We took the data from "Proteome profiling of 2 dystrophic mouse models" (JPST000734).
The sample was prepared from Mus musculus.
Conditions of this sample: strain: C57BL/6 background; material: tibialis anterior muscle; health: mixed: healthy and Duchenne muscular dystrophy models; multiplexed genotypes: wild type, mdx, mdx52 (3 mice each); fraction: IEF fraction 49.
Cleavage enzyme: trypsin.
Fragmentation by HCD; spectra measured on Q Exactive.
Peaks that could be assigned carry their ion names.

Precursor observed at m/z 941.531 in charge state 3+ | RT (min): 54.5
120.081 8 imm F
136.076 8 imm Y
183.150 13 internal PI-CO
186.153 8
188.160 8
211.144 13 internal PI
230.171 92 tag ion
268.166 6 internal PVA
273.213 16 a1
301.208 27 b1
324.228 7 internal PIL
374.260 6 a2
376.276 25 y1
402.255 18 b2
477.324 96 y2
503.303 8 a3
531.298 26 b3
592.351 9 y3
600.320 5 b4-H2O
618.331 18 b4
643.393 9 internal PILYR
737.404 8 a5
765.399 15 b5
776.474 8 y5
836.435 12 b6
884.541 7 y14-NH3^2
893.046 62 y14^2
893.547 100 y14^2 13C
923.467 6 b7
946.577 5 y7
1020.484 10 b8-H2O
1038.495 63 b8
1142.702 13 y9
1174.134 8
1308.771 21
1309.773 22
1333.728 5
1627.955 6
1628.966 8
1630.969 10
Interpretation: [TMT6plex]-ATESFASDPILYRPVAVALDTK[TMT6plex]
Match confidence: 99%
Modifications: a TMT 6/10/11-plex tag on the N-terminus and a TMT 6/10/11-plex tag on K22 | Molecular formula: C123[13C]8H210N28[15N]2O38 | Backbone bonds with an ion: 14 of 21 | Taxon: Mus musculus | Neutral mass: 2821.571 Da | Cleavage: one end was not made by the enzyme | Order taken from the database: P9-R13, P14-V15, A16-V17, A18-L19